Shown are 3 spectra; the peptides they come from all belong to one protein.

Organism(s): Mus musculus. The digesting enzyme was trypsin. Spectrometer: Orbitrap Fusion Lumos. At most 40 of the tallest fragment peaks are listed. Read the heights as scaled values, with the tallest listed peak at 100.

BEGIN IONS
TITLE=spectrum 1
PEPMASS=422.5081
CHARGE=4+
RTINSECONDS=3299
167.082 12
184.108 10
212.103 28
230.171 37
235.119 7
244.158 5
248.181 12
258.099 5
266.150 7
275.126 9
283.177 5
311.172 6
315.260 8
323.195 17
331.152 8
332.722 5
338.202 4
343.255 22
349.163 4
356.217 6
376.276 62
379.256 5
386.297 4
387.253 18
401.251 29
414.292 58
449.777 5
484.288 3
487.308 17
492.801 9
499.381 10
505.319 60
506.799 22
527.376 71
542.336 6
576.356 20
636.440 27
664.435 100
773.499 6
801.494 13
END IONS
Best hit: (tmt)-IAIHHPNVAEK(tmt)
Est. probability: 99%
Marked peaks: 664.435 [b4] | 527.376 [b3] | 376.276 [y1] | 505.319 [y2] | 414.292 [b2] | 230.171 [cleaved tag] | 401.251 [b5++] | 212.103 [internal PN] | 636.440 [a4] | 506.799 [b7++] | 343.255 [b1] | 576.356 [y3] | 487.308 [y2-H2O] | 801.494 [b5] | 184.108 [internal PN-CO] | 499.381 [a3] | 275.126 [internal HH] | 315.260 [a1] | 235.119 [internal HP] | 311.172 [internal PNV] | 773.499 [a5] | 332.722 [b4++] | 449.777 [b6++] | 244.158 [y2-H2O++] | 338.202 [b7+++] | 349.163 [internal HPN] | 386.297 [a2]

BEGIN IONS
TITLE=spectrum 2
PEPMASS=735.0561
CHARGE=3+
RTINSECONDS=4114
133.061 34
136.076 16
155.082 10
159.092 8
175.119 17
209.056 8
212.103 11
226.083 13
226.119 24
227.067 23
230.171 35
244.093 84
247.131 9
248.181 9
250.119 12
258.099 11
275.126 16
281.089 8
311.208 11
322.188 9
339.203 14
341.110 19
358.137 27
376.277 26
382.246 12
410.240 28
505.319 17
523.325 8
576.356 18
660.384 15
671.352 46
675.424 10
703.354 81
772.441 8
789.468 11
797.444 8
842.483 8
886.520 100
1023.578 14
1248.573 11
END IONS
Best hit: DQNYPGAIAIHHPNVAEK(tmt)
Est. probability: 99%
Marked peaks: 886.520 [y6] | 244.093 [b2] | 230.171 [cleaved tag] | 410.240 [internal PGAIA] | 358.137 [b3] | 376.277 [y1] | 226.119 [internal PGA] | 227.067 [b2-NH3] | 341.110 [b3-NH3] | 576.356 [y3] | 505.319 [y2] | 275.126 [internal HH] | 136.076 [Y immonium] | 339.203 [internal PGAI] | 1023.578 [y7] | 226.083 [b2-H2O] | 212.103 [internal PN] | 789.468 [y5] | 675.424 [y4] | 155.082 [internal PG] | 322.188 [internal AIH] | 247.131 [internal HH-CO] | 772.441 [y5-NH3] | 523.325 [internal PGAIAI]

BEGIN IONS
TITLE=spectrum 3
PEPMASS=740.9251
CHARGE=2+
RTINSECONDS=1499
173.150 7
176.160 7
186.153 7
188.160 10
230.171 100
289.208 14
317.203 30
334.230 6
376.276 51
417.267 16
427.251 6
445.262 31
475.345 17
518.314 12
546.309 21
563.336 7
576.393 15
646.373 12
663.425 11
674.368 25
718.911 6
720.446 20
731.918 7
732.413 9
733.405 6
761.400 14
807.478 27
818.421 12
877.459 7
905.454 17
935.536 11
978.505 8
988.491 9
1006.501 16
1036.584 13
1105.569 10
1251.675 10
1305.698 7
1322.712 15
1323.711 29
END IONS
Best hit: (tmt)-SQTQSGSTVK(tmt)
Est. probability: 99%
Marked peaks: 230.171 [cleaved tag] | 376.276 [y1] | 445.262 [b2] | 317.203 [b1] | 807.478 [y6] | 674.368 [b4] | 546.309 [b3] | 720.446 [y5] | 905.454 [b7] | 475.345 [y2] | 417.267 [a2] | 1006.501 [b8] | 576.393 [y3] | 289.208 [a1] | 761.400 [b5] | 1036.584 [y8] | 518.314 [a3] | 818.421 [b6] | 646.373 [a4] | 935.536 [y7] | 663.425 [y4] | 1105.569 [b9] | 732.413 [precursor-NH3++] | 988.491 [b8-H2O] | 978.505 [a8] | 731.918 [precursor-H2O++] | 877.459 [a7] | 733.405 [a5] | 427.251 [b2-H2O]

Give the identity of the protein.
Protease 1 (P15636, Achromobacter lyticus).

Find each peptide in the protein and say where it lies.
SQTQSGSTVK (302-311), DQNYPGAIAIHHPNVAEK (343-360), IAIHHPNVAEK (350-360).

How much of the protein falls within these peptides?
Coverage: 28 of 653 residues, 4%.